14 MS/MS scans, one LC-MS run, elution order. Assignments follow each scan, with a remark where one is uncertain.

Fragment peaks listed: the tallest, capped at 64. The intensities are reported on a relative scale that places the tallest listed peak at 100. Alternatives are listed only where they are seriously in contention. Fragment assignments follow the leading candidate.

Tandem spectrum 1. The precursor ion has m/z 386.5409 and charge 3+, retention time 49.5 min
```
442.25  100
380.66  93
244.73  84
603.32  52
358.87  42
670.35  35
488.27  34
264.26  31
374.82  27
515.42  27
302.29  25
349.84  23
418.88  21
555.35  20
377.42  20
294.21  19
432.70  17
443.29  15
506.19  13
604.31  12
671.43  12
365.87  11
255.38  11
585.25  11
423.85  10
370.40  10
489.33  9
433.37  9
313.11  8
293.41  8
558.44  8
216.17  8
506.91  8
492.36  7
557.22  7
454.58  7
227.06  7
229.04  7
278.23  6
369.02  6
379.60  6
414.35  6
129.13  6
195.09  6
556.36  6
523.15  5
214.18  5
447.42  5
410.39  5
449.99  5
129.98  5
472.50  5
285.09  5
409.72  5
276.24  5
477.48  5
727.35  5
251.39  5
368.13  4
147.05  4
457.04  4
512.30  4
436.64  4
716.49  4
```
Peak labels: -
Putative peptide: no reliable match

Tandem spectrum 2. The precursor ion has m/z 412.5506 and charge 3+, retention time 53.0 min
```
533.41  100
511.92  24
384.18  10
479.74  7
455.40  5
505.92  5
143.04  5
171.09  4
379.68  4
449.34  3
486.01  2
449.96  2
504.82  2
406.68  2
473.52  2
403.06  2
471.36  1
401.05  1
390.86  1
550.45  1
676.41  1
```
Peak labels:
455.40	y8^2+
533.41	y10^2+
171.09	b2
143.04	a2
Putative peptide: GLGVEAYGADRK
Confidence in the match: 90%
Molecular formula: C53H86N16O18; Source protein: Pyruvate dehydrogenase E1 component subunit alpha (KIW84_043797, A0A9D5AV12)

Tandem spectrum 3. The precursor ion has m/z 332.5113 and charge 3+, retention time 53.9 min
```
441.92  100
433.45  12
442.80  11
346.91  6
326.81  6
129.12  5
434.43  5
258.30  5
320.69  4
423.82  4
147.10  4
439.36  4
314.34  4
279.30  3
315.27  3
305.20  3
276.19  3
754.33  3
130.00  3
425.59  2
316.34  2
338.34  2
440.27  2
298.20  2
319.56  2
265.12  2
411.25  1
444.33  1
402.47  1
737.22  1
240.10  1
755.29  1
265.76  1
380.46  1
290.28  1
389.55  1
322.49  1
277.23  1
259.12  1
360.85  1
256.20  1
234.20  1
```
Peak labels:
147.10	y1
276.19	y2
439.36	y3
754.33	y5
441.92	y6^2+
279.30	b4^2+
129.12	y1-H2O
258.30	y2-H2O
326.81	p-H2O^3+
755.29	y5 M+1
Putative peptide: IKEWYEK
Confidence in the match: 85%
Molecular formula: C48H70N10O13; Source protein: Keratin, type I cytoskeletal 10 (KRT10, P13645)

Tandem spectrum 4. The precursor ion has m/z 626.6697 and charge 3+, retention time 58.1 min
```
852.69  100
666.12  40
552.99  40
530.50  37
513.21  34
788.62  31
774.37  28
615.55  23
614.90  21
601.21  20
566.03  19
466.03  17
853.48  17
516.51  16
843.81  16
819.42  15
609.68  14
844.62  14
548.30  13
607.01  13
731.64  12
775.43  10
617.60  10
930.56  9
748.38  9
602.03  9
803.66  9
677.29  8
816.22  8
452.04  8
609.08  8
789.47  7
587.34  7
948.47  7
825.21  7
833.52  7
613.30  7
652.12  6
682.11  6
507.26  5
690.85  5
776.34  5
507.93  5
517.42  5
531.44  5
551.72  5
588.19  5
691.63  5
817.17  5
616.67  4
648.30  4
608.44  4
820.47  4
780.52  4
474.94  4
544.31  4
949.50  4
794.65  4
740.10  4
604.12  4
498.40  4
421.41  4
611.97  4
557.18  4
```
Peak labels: -
Putative peptide: no peptide assigned

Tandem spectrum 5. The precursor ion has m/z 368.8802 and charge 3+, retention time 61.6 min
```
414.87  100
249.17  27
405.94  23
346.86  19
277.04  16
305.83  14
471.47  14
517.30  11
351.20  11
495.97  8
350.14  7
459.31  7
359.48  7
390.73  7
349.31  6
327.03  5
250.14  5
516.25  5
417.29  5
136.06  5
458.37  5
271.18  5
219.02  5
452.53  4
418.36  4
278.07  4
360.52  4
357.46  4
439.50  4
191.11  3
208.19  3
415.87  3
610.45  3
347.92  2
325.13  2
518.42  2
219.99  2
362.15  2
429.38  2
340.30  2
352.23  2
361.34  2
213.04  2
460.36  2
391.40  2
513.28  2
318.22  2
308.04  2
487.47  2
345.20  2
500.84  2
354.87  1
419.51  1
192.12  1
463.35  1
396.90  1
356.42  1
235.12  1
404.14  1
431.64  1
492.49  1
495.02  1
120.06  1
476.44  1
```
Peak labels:
610.45	y5
305.83	y5^2+
349.31	y6^2+
414.87	y7^2+
471.47	y8^2+
405.94	y7-H2O^2+
249.17	a2
277.04	b2 or y7^3+
Putative peptide: YLMSPPIRK
Confidence in the match: 85%
Molecular formula: C51H85N13O12S; Source protein: dihydropyrimidinase (KIW84_020585, A0A9D4Y6S0)

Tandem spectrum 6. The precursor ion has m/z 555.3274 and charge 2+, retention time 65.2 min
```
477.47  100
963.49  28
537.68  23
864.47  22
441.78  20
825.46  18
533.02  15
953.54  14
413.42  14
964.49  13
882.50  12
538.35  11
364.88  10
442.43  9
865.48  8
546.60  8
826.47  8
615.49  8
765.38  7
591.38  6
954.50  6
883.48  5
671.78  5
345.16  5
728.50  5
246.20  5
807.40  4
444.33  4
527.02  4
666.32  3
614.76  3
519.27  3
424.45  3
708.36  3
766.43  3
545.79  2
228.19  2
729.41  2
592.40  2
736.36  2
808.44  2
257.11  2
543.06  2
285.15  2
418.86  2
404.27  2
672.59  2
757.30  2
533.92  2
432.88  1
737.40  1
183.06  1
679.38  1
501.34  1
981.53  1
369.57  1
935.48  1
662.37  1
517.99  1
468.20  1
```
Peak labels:
246.20	y2
345.16	y3
444.33	y4
591.38	y5
728.50	y6
364.88	y6^2+
825.46	y7
413.42	y7^2+
882.50	y8
441.78	y8^2+
953.54	y9
477.47	y9^2+
527.02	y10^2+
519.27	b6
666.32	b7
765.38	b8
864.47	b9
963.49	b10
592.40	y5 M+1
729.41	y6 M+1
766.43	b8 M+1
826.47	y7 M+1
883.48	y8 M+1
954.50	y9 M+1
964.49	b10 M+1
Putative peptide: GVAGPHFVVVK
Confidence in the match: 99%
Molecular formula: C53H84N14O12; Source protein: Leghemoglobin-1 (KIW84_030845, A0A9D4XQT3)

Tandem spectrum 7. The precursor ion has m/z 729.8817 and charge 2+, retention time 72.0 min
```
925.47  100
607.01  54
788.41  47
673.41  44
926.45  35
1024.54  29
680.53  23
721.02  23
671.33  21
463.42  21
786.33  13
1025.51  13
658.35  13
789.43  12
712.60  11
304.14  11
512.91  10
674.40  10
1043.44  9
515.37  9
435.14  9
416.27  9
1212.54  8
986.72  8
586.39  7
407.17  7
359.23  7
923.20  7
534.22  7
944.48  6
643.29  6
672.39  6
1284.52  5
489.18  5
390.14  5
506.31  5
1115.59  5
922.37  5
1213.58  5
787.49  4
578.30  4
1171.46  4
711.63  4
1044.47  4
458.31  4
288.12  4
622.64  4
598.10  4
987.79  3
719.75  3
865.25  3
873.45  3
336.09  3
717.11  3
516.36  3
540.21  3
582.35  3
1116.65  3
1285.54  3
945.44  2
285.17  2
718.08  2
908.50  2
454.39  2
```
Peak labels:
288.12	y2
416.27	y3
515.37	y4
586.39	y5
673.41	y6
788.41	y7
925.47	y8
463.42	y8^2+
1024.54	y9
512.91	y9^2+
578.30	y10^2+
1212.54	y11
607.01	y11^2+
680.53	y12^2+
304.14	b3
435.14	b4
534.22	b5
671.33	b6
786.33	b7
873.45	b8
944.48	b9
1043.44	b10
1171.46	b11
1284.52	b12
908.50	y8-NH3
407.17	a4
506.31	a5
721.02	p-H2O^2+
672.39	b6 M+1
674.40	y6 M+1
787.49	b7 M+1
789.43	y7 M+1
926.45	y8 M+1
945.44	b9 M+1
1044.47	b10 M+1
1213.58	y11 M+1
1285.54	b12 M+1
Putative peptide: VFGMVHDSAVQLR
Confidence in the match: 99%
Molecular formula: C64H103N19O18S

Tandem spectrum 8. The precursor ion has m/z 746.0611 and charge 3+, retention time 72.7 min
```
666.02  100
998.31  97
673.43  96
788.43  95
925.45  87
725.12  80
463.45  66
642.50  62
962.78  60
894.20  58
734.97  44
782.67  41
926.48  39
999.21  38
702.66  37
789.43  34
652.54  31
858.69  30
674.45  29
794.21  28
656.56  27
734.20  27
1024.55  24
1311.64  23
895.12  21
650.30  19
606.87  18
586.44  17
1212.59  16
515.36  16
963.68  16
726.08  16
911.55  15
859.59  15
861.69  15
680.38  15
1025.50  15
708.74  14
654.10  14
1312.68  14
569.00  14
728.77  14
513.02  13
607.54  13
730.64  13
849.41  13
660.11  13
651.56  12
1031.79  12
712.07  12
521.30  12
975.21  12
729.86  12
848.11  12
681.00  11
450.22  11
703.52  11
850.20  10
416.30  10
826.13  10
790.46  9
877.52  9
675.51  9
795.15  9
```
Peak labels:
416.30	y3
515.36	y4
586.44	y5
673.43	y6
788.43	y7
925.45	y8
463.45	y8^2+
680.38	y12^2+
794.21	y14^2+
858.69	y15^2+
894.20	y16^2+
962.78	y17^2+
998.31	y18^2+
666.02	y18^3+
450.22	b4
521.30	b5
650.30	b6
877.52	b8
1311.64	b12
656.56	b12^2+
725.12	b13^2+
782.67	b14^2+
826.13	b15^2+
861.69	b16^2+
975.21	b18^2+
1031.79	b19^2+
513.02	b9^2+ or y9^2+
606.87	y11^2+ or b11^2+
1024.55	y9 or b9
1212.59	y11 or b11
674.45	y6 M+1
789.43	y7 M+1
926.48	y8 M+1
1312.68	b12 M+1
Putative peptide: LQAHAEKVFGMVHDSAVQLR
Confidence in the match: 99%
Molecular formula: C98H158N30O28S

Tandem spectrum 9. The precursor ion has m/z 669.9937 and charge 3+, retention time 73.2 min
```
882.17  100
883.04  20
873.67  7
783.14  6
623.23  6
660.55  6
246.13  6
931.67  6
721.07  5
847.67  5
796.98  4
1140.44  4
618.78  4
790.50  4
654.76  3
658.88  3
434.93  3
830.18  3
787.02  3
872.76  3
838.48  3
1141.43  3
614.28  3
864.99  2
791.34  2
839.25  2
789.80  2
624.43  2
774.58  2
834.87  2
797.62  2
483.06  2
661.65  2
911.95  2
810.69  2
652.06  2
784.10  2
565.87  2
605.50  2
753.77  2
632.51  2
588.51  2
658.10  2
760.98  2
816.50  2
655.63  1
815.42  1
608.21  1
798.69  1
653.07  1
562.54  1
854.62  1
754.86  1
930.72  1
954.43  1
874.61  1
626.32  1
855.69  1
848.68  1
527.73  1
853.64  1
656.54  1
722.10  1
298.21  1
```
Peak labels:
246.13	y2
434.93	y7^2+
783.14	y14^2+
847.67	y15^2+
1140.44	b10
882.17	b15^2+
931.67	b16^2+
1141.43	b10 M+1
Putative peptide: WQEPGRAEADFGRFDVK
Confidence in the match: 85%
Molecular formula: C90H130N26O27; Source protein: AB hydrolase-1 domain-containing protein (KIW84_057505, A0A9D4X193)

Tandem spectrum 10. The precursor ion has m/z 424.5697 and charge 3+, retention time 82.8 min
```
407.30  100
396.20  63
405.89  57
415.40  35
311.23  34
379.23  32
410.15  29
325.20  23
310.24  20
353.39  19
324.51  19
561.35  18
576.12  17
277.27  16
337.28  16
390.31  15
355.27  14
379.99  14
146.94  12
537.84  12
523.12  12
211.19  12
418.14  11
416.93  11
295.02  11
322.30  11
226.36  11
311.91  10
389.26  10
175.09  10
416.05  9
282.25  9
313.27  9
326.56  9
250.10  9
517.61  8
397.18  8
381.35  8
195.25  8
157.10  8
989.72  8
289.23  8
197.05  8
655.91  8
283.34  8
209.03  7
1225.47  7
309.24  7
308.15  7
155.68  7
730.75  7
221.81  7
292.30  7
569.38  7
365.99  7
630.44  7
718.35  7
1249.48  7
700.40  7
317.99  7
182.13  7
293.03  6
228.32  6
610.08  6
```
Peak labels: -
Putative peptide: not identified

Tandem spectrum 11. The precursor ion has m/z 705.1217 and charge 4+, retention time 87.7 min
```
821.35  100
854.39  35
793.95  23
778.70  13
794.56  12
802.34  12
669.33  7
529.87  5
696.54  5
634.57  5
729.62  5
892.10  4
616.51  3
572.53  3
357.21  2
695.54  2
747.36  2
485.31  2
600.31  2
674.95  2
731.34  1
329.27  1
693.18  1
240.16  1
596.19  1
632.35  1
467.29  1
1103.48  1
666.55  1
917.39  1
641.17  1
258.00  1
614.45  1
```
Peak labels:
802.34	y6
793.95	y14^2+
529.87	y14^3+
572.53	y15^3+
634.57	y17^3+
696.54	y18^3+
729.62	y19^3+
778.70	y20^3+
821.35	y22^3+
854.39	y23^3+
892.10	y24^3+
357.21	b4
616.51	b12^2+
Putative peptide: GSLVGAFVWDAKPSAPAYTPEREIQK
Confidence in the match: 90%
Molecular formula: C129H197N33O38

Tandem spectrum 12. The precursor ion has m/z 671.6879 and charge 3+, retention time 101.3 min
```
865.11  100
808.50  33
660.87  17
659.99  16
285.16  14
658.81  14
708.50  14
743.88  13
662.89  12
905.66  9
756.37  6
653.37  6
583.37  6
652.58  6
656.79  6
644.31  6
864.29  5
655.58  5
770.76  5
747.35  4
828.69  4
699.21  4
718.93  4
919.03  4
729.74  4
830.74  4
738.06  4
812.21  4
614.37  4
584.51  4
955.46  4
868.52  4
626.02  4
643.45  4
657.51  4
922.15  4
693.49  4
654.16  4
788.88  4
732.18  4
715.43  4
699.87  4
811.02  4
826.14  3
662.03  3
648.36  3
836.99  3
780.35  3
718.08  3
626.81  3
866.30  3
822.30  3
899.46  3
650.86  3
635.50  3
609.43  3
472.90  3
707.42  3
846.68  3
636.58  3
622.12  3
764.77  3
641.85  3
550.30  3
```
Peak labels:
708.50	y13^2+
743.88	y14^2+
808.50	y15^2+
865.11	y16^2+
285.16	b3
905.66	b9
Putative peptide: NGILEAYSGIFQGFKGSPK
Confidence in the match: 90%
Molecular formula: C93H141N23O27; Source protein: Importin subunit beta-1 (KIW84_070679, A0A9D4ZUS0)

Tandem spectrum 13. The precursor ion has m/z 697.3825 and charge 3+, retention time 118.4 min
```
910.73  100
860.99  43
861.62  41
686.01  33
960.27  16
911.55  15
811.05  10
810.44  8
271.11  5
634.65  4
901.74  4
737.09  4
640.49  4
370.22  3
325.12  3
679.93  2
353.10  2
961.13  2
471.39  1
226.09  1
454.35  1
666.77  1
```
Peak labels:
679.93	y11^2+
737.09	y12^2+
810.44	y13^2+
860.99	y14^2+
910.73	y15^2+
960.27	y16^2+
640.49	y16^3+
271.11	b3
370.22	b4
471.39	b5
901.74	y15-H2O^2+
353.10	b4-NH3
Putative peptide: GNVVTFNELVSIWENKIK
Confidence in the match: 90%
Molecular formula: C96H152N24O28; Source protein: Phenylcoumaran benzylic ether reductase Betv6 (KIW84_024590, A0A9D5BCX8)

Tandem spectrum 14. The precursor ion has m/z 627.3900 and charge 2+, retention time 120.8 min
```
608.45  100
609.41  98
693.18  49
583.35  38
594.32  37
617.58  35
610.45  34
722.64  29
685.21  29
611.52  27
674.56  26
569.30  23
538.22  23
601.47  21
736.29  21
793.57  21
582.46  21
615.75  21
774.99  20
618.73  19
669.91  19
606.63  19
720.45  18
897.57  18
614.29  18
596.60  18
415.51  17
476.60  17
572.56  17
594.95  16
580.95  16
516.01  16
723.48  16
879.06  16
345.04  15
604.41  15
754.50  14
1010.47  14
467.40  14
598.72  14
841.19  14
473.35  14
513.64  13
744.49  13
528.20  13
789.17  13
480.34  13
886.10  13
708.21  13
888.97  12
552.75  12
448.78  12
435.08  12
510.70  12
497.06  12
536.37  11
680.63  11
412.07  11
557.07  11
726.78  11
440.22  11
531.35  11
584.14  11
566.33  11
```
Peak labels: -
Putative peptide: unidentified

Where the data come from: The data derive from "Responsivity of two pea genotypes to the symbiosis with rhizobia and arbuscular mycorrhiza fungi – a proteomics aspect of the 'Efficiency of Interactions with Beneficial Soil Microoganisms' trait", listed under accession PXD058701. The sample comes from Lathyrus oleraceus. Experimental condition: strain: k-3358 (low responsive); material: root; treatment: non-inoculated control; time: 4 weeks growth; medium: non-sterile soil. The digestion used trypsin. MS2 spectra: CID, acquired on LTQ Orbitrap. Fragment masses are of low resolution, good to about 0.5 m/z.